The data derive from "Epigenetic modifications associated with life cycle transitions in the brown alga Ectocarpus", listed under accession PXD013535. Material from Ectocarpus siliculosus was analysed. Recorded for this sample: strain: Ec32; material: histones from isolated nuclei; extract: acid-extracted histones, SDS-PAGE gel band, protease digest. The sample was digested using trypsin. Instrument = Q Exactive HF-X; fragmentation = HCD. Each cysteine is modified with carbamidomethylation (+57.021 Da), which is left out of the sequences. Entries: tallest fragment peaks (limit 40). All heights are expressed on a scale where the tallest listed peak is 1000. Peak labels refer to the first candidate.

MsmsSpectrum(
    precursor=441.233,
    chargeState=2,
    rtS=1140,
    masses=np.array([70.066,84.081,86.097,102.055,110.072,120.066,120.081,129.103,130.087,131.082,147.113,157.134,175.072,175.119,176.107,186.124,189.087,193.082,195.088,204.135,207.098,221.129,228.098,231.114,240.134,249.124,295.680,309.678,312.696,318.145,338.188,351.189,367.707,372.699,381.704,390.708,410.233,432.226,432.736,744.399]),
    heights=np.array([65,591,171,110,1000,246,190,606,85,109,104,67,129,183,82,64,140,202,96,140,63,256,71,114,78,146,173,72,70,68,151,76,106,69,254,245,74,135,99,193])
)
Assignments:
- imm P, 70.066
- imm L/I, 86.097
- y1-H2O, 102.055
- imm H, 110.072
- y1, 120.066
- y2-H2O, 189.087
- b2, 195.088
- y2, 207.098
- b6++, 309.678
- b7++, 338.188
- b3, 351.189
- y8++, 372.699
- b8++, 381.704
- p-H2O++, 432.226
- y8, 744.399
Top candidate: HGRPGIGST
Match confidence: 0.99
Mods: none
Theoretical neutral mass: 880.4515 Da
Intensity explained: 41%
Backbone bonds with an ion: 6 of 8
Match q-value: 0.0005
Protein match: Ribosomal protein S15 (Esi_0033_0018, D7FXQ7)
Observed mass: 880.451 Da
Peptide ends: one end was not made by the enzyme